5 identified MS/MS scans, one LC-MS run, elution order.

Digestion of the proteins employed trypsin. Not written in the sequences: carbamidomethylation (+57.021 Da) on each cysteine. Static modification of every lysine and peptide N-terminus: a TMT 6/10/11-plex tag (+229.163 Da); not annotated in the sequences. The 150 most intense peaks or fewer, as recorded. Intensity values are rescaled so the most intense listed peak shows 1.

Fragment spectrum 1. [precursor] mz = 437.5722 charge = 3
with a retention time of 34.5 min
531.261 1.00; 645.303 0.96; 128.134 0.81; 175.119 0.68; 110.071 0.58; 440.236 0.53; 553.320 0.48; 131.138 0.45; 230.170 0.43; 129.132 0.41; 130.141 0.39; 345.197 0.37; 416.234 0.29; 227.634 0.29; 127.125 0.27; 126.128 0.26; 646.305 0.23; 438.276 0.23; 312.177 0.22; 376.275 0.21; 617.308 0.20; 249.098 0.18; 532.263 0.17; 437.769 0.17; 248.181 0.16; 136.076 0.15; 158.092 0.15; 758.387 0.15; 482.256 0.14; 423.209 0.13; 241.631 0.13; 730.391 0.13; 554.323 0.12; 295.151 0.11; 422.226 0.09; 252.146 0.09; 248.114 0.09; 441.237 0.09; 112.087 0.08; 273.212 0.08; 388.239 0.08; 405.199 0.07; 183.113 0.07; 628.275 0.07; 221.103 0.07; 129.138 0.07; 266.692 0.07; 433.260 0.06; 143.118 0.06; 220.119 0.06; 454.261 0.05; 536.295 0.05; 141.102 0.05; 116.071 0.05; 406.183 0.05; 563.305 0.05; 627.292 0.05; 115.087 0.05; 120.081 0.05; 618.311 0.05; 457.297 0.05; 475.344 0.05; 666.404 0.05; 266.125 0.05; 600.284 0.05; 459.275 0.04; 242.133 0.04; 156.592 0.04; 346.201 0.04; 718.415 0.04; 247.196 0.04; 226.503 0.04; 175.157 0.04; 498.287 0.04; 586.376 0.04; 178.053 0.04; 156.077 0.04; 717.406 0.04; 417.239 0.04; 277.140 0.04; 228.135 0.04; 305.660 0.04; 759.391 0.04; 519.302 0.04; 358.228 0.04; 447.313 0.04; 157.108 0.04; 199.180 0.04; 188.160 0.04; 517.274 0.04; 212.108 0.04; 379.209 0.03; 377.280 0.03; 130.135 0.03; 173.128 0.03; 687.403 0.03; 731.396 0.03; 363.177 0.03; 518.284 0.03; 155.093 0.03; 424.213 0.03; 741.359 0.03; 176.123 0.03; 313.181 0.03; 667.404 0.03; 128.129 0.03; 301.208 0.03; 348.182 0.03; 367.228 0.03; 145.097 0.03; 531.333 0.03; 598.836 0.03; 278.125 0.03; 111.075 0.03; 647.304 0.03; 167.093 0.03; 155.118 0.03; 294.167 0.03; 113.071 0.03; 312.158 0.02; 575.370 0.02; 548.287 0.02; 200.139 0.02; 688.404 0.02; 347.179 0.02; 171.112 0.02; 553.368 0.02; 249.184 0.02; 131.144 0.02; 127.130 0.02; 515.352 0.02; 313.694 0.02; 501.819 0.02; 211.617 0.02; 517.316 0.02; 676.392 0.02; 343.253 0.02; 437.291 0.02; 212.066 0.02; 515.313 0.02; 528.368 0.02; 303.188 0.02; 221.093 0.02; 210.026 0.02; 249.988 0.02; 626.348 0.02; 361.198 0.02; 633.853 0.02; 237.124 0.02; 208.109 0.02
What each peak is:
110.071	imm(H)
111.075	imm(H) isotope
112.087	imm(R-NH3)
126.128	reporter
127.125	reporter
127.130	reporter
128.129	reporter
128.134	reporter
129.132	reporter
129.138	reporter
130.135	reporter
130.141	reporter
131.138	reporter
131.144	reporter
156.592	y2(2+)
157.108	y1-H2O
158.092	y1-NH3
175.119	y1
176.123	y1 isotope
200.139	NL-CO internal
212.108	y3-NH3(2+)
228.135	NL internal
230.170	whole tag
266.125	QH internal
294.167	y2-H2O
295.151	y2-NH3
312.177	y2
313.181	y2 isotope
345.197	b1
346.201	b1 isotope
379.209	LQH internal
388.239	a2
416.234	b2
417.239	b2 isotope
422.226	y3-H2O
423.209	y3-NH3
424.213	y3-NH3 isotope
440.236	y3
441.237	y3 isotope
531.261	b3
532.263	b3 isotope
536.295	y4-NH3
553.320	y4
554.323	y4 isotope
617.308	a4
618.311	a4 isotope
627.292	b4-H2O
628.275	b4-NH3
645.303	b4
646.305	b4 isotope
647.304	b4 2nd isotope
666.404	y5
667.404	y5 isotope
730.391	a5
731.396	a5 isotope
741.359	b5-NH3
758.387	b5
759.391	b5 isotope
Call: DADNLLQHR 0.99
Theoretical neutral mass: 1309.6942 Da | Mass error: +0.5 ppm | Precursor neutral mass: 1309.695 Da | Order not fixed by the main ion series: none

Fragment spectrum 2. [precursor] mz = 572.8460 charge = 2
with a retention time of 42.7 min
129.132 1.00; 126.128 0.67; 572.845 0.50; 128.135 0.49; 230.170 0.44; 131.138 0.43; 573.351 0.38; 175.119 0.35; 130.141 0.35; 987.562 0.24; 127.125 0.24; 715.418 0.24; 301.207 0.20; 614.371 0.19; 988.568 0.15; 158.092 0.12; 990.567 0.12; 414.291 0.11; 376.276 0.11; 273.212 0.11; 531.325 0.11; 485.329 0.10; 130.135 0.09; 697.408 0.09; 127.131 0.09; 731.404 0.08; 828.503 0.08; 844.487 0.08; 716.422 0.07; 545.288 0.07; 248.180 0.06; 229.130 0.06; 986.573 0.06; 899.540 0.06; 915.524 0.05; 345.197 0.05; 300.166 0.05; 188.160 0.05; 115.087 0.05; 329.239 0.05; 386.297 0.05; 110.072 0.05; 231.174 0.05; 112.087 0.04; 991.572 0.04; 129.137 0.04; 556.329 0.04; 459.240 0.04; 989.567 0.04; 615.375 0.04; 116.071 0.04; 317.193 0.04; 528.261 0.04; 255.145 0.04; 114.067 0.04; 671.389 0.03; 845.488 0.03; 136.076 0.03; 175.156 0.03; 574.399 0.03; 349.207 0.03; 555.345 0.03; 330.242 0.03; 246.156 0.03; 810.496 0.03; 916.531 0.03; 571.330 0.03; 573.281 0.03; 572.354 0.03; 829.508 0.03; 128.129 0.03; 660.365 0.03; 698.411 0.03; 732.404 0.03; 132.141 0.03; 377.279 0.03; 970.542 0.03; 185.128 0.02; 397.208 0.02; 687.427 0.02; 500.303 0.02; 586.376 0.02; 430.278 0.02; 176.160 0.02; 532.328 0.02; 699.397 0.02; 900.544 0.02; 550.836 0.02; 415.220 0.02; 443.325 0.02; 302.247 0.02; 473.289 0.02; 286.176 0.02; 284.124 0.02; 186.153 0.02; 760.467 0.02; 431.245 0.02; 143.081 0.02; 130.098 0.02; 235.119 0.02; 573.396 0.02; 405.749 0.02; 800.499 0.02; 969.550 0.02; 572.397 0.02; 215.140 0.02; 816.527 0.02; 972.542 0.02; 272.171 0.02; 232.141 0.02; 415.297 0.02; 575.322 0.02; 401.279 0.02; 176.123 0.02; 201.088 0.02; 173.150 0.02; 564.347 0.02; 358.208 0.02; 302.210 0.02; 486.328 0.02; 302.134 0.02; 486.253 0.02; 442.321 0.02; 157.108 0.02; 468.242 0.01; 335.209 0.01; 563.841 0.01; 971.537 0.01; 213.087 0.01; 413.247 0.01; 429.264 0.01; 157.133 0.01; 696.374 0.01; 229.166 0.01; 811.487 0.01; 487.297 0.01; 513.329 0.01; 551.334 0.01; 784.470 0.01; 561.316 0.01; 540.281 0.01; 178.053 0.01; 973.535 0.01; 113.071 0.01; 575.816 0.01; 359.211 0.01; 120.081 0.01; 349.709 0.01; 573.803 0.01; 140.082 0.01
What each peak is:
112.087	imm(R-NH3)
115.087	AA-CO internal
126.128	reporter
127.125	reporter
127.131	reporter
128.129	reporter
128.135	reporter
129.132	reporter
129.137	reporter
130.135	reporter
130.141	reporter
131.138	reporter
132.141	reporter isotope
143.081	AA internal
157.108	y1-H2O
157.133	IA-CO internal
158.092	y1-NH3
175.119	y1
176.123	y1 isotope
185.128	IA internal
201.088	AE internal
215.140	TL internal
229.130	y2-NH3
230.170	whole tag
231.174	whole tag isotope
246.156	y2
273.212	a1
284.124	AET-H2O internal
286.176	TLA internal
300.166	y3-NH3
301.207	b1
302.134	AET internal
302.210	b1 isotope
317.193	y3
386.297	a2
413.247	y4-NH3
414.291	b2
415.220	IAET internal
415.297	b2 isotope
430.278	y4
485.329	b3
486.328	b3 isotope
531.325	y5
532.328	y5 isotope
563.841	parent-H2O(2+)
564.347	parent-H2O(2+) isotope
572.845	parent(2+)
573.351	parent(2+) isotope
586.376	a4
614.371	b4
615.375	b4 isotope
660.365	y6
687.427	a5
697.408	b5-H2O
698.411	b5-H2O isotope
715.418	b5
716.422	b5 isotope
731.404	y7
732.404	y7 isotope
810.496	b6-H2O
828.503	b6
829.508	b6 isotope
844.487	y8
845.488	y8 isotope
899.540	b7
900.544	b7 isotope
Call: AIAETLAAR 0.99
Theoretical neutral mass: 1143.6815 Da | Mass error: -3.5 ppm | Precursor neutral mass: 1143.677 Da | Order not fixed by the main ion series: none

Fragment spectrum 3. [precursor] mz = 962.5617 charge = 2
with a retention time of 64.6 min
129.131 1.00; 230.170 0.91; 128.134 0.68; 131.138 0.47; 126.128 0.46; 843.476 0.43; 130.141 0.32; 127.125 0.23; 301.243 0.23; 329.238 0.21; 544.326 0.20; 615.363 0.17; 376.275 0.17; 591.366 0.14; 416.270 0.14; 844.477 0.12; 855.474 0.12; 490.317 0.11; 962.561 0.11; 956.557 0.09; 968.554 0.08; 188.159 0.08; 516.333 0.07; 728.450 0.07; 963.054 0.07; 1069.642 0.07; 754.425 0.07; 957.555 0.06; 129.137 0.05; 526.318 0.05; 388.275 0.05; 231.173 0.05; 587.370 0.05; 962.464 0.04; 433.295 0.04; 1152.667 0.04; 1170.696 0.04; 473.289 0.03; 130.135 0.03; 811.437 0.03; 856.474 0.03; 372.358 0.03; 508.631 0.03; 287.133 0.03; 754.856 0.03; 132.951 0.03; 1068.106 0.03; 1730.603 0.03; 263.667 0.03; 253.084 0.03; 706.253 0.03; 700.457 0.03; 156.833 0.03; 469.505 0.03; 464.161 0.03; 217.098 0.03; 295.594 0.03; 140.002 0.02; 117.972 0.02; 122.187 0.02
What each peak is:
126.128	reporter
127.125	reporter
128.134	reporter
129.131	reporter
129.137	reporter
130.135	reporter
130.141	reporter
131.138	reporter
230.170	whole tag
231.173	whole tag isotope
287.133	SQA internal
301.243	a1
329.238	b1
376.275	y1
388.275	a2
416.270	b2
473.289	y2-NH3
490.317	y2
516.333	a3
526.318	b3-H2O
544.326	b3
587.370	a4
591.366	y3
615.363	b4
700.457	a5
728.450	b5
754.425	y4
843.476	b6
844.477	b6 isotope
855.474	y5
856.474	y5 isotope
956.557	b7
957.555	b7 isotope
962.561	parent(2+)
968.554	y6
1069.642	b8
1152.667	b9-H2O
1170.696	b9
Call: VSQALDILTYTNK 0.99
Theoretical neutral mass: 1923.1083 Da | Mass error: +0.3 ppm | Precursor neutral mass: 1923.109 Da | Order not fixed by the main ion series: none

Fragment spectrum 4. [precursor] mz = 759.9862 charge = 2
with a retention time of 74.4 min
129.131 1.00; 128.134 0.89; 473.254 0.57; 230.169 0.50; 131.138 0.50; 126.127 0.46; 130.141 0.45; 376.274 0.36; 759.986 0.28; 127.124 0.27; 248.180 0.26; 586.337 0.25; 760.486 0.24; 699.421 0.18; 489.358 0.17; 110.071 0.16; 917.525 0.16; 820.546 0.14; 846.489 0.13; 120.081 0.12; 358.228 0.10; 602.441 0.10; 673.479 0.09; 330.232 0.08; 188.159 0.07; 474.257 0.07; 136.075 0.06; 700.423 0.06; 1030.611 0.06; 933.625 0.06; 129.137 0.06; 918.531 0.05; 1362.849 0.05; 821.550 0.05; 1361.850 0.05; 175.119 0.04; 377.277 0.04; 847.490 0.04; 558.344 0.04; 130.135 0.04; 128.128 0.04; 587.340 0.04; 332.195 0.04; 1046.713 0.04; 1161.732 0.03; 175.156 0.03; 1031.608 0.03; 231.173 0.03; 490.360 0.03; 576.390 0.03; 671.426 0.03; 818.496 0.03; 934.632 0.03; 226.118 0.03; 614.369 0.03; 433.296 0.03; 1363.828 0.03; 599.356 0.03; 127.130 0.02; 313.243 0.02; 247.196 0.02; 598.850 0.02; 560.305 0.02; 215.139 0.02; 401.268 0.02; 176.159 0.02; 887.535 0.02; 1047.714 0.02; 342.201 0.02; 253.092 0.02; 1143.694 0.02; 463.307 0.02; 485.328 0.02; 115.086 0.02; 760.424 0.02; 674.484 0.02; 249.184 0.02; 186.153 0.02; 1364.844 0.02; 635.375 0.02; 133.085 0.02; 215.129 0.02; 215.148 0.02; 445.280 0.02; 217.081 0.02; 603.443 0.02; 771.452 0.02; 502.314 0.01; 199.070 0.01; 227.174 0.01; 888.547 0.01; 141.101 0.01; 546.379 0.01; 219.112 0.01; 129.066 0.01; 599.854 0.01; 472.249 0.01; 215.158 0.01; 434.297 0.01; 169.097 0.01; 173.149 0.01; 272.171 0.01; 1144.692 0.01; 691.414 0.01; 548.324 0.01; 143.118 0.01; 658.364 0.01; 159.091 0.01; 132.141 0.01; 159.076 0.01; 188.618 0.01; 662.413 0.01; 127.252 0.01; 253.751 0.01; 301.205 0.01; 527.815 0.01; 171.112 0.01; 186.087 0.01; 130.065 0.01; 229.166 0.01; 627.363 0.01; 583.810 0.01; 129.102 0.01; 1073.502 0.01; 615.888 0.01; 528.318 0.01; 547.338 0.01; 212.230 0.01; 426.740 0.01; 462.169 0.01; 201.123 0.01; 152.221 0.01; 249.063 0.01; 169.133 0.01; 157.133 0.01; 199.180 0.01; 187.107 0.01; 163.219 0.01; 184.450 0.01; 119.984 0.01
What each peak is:
120.081	imm(F)
126.127	reporter
127.124	reporter
127.130	reporter
128.128	reporter
128.134	reporter
129.131	reporter
129.137	reporter
130.135	reporter
130.141	reporter
131.138	reporter
132.141	reporter isotope
199.180	II-CO internal
219.112	FA internal
227.174	II internal
230.169	whole tag
231.173	whole tag isotope
330.232	a1
332.195	IFA internal
342.201	DII internal
358.228	b1
376.274	y1
377.277	y1 isotope
445.280	IIFA internal
473.254	b2
474.257	b2 isotope
489.358	y2
490.360	y2 isotope
558.344	a3
586.337	b3
587.340	b3 isotope
602.441	y3
603.443	y3 isotope
671.426	a4
673.479	y4
674.484	y4 isotope
699.421	b4
700.423	b4 isotope
759.986	parent(2+)
760.486	parent(2+) isotope
818.496	a5
820.546	y5
821.550	y5 isotope
846.489	b5
847.490	b5 isotope
917.525	b6
918.531	b6 isotope
933.625	y6
934.632	y6 isotope
1030.611	b7
1031.608	b7 isotope
1046.713	y7
1047.714	y7 isotope
1143.694	b8
1144.692	b8 isotope
1161.732	y8
Call: QDIIFAILK 0.99
Theoretical neutral mass: 1517.9587 Da | Mass error: -0.6 ppm | Precursor neutral mass: 1517.958 Da | Order not fixed by the main ion series: none

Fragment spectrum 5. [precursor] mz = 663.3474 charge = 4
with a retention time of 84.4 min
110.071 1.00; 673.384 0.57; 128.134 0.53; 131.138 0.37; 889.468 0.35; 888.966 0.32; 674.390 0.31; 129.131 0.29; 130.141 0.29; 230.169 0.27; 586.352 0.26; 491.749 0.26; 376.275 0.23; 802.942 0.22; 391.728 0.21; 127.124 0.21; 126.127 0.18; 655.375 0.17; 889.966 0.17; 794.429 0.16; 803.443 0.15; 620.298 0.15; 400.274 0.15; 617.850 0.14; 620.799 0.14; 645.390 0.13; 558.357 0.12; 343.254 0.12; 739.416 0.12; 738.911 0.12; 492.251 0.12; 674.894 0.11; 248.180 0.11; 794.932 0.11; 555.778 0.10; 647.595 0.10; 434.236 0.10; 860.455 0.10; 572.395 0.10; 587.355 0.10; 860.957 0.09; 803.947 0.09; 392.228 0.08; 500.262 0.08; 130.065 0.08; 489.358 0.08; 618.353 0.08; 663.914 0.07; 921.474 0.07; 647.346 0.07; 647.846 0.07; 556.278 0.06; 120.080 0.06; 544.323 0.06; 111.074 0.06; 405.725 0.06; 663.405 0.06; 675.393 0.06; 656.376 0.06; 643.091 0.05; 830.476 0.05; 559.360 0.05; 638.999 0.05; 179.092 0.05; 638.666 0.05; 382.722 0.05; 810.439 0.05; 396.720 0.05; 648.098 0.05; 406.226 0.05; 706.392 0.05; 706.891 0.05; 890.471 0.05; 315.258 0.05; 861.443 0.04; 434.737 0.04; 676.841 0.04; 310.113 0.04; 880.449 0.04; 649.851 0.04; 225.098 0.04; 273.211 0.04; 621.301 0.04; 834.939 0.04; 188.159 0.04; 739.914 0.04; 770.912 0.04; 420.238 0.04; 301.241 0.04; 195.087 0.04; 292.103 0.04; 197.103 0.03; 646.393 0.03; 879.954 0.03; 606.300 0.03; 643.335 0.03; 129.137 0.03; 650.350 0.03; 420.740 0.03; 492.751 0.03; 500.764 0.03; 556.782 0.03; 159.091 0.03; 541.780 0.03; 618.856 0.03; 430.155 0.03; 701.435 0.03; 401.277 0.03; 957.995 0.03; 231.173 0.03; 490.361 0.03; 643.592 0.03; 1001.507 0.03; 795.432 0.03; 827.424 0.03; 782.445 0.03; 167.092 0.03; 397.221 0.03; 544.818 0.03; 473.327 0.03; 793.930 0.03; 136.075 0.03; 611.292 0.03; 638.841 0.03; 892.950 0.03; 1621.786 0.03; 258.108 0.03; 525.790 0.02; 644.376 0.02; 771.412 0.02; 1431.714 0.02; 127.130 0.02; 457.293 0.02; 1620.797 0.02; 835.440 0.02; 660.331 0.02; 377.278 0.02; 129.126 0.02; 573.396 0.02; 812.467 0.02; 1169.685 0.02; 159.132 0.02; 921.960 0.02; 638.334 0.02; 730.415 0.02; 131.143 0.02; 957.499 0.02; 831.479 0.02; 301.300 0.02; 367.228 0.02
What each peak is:
110.071	imm(H)
111.074	imm(H) isotope
120.080	imm(F)
126.127	reporter
127.124	reporter
127.130	reporter
128.134	reporter
129.126	reporter
129.131	reporter
129.137	reporter
130.141	reporter
131.138	reporter
131.143	reporter
159.091	imm(W)
167.092	HG-CO internal
195.087	HG internal
197.103	SH-CO internal
225.098	SH internal
230.169	whole tag
231.173	whole tag isotope
258.108	QE internal
310.113	HGD internal
315.258	a1
343.254	b1
376.275	y1
377.278	y1 isotope
396.720	b5-H2O(2+)
397.221	b5-H2O(2+) isotope
400.274	b2
401.277	b2 isotope
405.725	b5(2+)
406.226	b5(2+) isotope
430.155	GDQE internal
434.236	b6(2+)
434.737	b6(2+) isotope
489.358	y2
490.361	y2 isotope
491.749	b7(2+)
492.251	b7(2+) isotope
492.751	b7(2+) 2nd isotope
525.790	y6(2+)
555.778	b8(2+)
556.278	b8(2+) isotope
556.782	b8(2+) 2nd isotope
558.357	a3
559.360	a3 isotope
572.395	y3-CH4SO
573.396	y3-CH4SO isotope
586.352	b3
587.355	b3 isotope
611.292	b9-H2O(2+)
617.850	y8-CH4SO(2+)
618.353	y8-CH4SO(2+) isotope
618.856	y8-CH4SO(2+) 2nd isotope
620.298	b9(2+)
620.799	b9(2+) isotope
621.301	b9(2+) 2nd isotope
645.390	a4
646.393	a4 isotope
647.346	parent-CH4SO(4+)
647.595	parent-CH4SO(4+) isotope
647.846	parent-CH4SO(4+) 2nd isotope
648.098	parent-CH4SO(4+) 3rd isotope
649.851	y8(2+)
650.350	y8(2+) isotope
655.375	b4-H2O
656.376	b4-H2O isotope
673.384	b4
674.390	y9-CH4SO(2+)
674.894	y9-CH4SO(2+) isotope
675.393	y9-CH4SO(2+) 2nd isotope
676.841	b10(2+)
701.435	y4-CH4SO
706.392	y9(2+)
706.891	y9(2+) isotope
738.911	y10-CH4SO(2+)
739.416	y10-CH4SO(2+) isotope
739.914	y10-CH4SO(2+) 2nd isotope
770.912	y10(2+)
771.412	y10(2+) isotope
782.445	a5
802.942	y11-CH4SO(2+)
803.443	y11-CH4SO(2+) isotope
803.947	y11-CH4SO(2+) 2nd isotope
810.439	b5
830.476	y5-CH4SO
831.479	y5-CH4SO isotope
834.939	y11(2+)
835.440	y11(2+) isotope
Call: LGWSHGDQEIFTREEM[Oxidation]IK 0.99
Theoretical neutral mass: 2649.3627 Da | Mass error: -0.8 ppm | Precursor neutral mass: 2649.360 Da | Order not fixed by the main ion series: F11-T12, R13-M16